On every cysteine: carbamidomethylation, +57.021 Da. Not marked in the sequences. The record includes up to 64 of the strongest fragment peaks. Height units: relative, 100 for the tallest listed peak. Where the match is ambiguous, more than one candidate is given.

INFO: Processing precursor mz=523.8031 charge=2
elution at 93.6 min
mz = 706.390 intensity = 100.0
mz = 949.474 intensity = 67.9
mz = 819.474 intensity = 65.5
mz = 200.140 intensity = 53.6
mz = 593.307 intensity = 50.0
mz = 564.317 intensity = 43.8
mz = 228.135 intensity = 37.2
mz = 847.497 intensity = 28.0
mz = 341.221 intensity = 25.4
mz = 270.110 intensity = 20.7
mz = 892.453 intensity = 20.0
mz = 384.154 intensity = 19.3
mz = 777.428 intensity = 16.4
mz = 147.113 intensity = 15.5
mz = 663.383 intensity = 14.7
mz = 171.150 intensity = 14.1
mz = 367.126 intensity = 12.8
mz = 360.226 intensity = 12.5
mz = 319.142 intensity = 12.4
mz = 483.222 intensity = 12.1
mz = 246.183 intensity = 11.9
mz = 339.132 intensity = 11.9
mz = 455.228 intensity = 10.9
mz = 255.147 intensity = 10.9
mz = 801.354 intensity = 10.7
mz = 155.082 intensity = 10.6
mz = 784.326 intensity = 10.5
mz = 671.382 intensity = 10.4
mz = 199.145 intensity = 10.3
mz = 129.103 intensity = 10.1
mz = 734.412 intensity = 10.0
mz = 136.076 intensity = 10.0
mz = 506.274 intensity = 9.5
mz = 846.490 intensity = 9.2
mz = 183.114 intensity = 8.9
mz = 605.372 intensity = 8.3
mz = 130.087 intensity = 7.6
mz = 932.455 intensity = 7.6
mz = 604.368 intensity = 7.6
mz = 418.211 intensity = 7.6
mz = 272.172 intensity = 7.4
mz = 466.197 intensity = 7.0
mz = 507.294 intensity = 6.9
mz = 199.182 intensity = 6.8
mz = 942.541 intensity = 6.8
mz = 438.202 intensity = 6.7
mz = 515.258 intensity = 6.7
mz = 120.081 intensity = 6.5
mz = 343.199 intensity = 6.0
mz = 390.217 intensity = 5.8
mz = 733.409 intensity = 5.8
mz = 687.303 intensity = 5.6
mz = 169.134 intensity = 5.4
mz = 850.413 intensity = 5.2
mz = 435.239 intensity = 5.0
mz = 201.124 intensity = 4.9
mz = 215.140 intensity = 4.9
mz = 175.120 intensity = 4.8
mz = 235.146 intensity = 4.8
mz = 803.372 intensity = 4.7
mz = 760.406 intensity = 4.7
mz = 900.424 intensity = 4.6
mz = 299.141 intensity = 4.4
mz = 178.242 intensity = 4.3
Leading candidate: NLILSAYPR
Probability correct: 0.99
Close rivals: none
Modified residues: none
Mass error: -0.4 ppm
Cleavages seen: 7 of 8
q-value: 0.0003
Source protein: CCR4-NOT transcription complex subunit let-711 (let-711, Q20937)
Position in protein: 2375-2383
Precursor neutral mass: 1045.592 Da
Order not shown by the fragments: N1-L2
Fragment annotation: imm. Y 136.076, y1 175.120, a2 200.140, b2 228.135, y2-NH3 255.147, y2 272.172, b3 341.221, y3-NH3 418.211, y3 435.239, y4 506.274, y5 593.307, y6 706.390, y7 819.474

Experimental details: Sample organism: Caenorhabditis elegans. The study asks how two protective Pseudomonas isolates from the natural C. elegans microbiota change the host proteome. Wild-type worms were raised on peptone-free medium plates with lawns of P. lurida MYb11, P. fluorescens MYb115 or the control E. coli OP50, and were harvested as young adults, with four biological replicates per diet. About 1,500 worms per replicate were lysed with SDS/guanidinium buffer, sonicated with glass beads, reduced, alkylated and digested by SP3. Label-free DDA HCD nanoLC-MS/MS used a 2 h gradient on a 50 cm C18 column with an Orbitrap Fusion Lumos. Experimental condition: material: whole body; genotype: wild type; treatment: Escherichia coli OP50 (control); time: 12 h post L4 (young adult); medium: peptone-free medium plates. The enzyme used for digestion was trypsin. For these measurements the instrument was Orbitrap Fusion Lumos and fragmentation was done by HCD.